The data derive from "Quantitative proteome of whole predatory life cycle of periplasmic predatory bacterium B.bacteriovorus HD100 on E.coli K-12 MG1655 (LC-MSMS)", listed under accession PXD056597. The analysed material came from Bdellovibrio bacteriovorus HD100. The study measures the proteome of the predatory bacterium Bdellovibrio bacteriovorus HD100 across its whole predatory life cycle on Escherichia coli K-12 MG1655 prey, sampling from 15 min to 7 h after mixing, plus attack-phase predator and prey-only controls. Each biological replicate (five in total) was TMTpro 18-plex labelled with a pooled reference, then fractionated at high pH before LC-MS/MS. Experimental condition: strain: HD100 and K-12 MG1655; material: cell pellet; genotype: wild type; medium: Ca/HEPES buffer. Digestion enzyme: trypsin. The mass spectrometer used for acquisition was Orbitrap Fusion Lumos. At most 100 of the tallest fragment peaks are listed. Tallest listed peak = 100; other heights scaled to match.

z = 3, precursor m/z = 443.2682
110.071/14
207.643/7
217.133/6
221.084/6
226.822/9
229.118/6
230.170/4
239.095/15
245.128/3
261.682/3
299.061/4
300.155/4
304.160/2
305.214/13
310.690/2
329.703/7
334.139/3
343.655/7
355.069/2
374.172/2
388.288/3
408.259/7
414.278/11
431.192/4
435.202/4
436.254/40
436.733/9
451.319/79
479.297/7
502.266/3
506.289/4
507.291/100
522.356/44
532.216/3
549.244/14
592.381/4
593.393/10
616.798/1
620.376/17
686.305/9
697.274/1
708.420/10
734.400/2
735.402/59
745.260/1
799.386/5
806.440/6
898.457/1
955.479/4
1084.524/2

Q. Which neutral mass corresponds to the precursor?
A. Computed: 1326.783 Da. Method: (m/z − 1.00728) × 3.

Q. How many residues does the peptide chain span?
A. The peptide is 7 residues long.

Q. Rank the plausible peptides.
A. (tmtpro)-MAIDAAK(tmtpro)
Match confidence: 0.99

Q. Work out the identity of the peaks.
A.
- 229.118: int(ID)
- 261.682: y2²⁺
- 300.155: int(AID)
- 305.214: cleaved tag
- 408.259: a1
- 436.254: b1
- 451.319: y1
- 479.297: a2
- 507.291: b2
- 522.356: y2
- 592.381: a3
- 593.393: y3
- 620.376: b3
- 708.420: y4
- 735.402: b4
- 806.440: b5
Probable second peptide in the scan: (tmtpro)-HPFEGVLHNMER/4 at m/z 443.23, with y2 304.160, y3 435.202, y4 549.244, y5 686.305, y6 799.386, y7 898.457, y8 955.479, y9 1084.524